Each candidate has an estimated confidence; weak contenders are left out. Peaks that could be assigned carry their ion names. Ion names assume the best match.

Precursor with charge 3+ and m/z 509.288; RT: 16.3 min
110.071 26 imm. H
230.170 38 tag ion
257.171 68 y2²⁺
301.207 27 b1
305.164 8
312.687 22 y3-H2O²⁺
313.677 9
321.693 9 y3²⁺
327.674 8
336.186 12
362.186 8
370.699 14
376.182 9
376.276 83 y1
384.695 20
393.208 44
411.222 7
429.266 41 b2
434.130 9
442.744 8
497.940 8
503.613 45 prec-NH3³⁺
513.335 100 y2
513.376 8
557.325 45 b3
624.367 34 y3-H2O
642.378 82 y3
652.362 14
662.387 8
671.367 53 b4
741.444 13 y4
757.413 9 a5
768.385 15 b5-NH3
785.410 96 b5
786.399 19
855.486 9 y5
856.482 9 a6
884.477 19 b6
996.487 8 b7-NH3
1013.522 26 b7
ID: [TMT6plex]-AQQNNVEHK[TMT6plex]
Estimated probability: 99%
Competing matches: none
PTMs: a TMT 6/10/11-plex tag on the N-terminus and a TMT 6/10/11-plex tag on K9 | Molecular formula: C59[13C]8H110N18[15N]2O20 | Monoisotopic mass: 1524.8414 Da | Matched intensity: 80% | Bonds covered: 8 of 8 | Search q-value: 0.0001 | Residues whose order the peaks leave open: none

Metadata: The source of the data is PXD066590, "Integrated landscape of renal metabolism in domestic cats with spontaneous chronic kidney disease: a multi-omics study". The specimen is from Felis catus. Sample details: material: kidney medulla. The digest was prepared with trypsin. Which instrument? Orbitrap Fusion Lumos.